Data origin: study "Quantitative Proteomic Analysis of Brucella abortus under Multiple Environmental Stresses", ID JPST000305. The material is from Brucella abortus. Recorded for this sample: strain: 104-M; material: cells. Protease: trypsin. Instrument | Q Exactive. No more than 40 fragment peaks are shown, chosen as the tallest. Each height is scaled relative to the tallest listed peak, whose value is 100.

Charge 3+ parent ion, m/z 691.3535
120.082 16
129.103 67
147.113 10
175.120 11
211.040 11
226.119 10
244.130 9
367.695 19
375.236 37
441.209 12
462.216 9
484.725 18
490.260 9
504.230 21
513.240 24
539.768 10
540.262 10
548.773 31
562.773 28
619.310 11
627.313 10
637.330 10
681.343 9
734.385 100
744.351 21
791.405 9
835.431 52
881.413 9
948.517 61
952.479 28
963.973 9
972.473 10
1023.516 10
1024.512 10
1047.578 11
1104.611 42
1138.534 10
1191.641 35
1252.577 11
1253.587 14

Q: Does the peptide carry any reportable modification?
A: Negative.

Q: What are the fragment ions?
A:
immonium F 120.082
y1 175.120
b2-H2O 226.119
b2 244.130
y6(2+) 367.695
y3 375.236
b8(2+) 441.209
b9(2+) 484.725
y4 490.260
b10-H2O(2+) 504.230
b10(2+) 513.240
b11(2+) 562.773
b12(2+) 619.310
y5 637.330
y6 734.385
b7 744.351
y7 835.431
b8 881.413
y8 948.517
y18-NH3(2+) 963.973
y18(2+) 972.473
y9 1047.578
y10 1104.611
y11 1191.641

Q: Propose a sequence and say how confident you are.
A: KDGDTINHSGVLTPFDLSR (near certain, 99%)
Probable co-eluting peptide: KNDAPLDFDFAK (2+, m/z 690.85): y1 147.113, y5 627.313, y8 952.479, y9 1023.516, y11 1252.577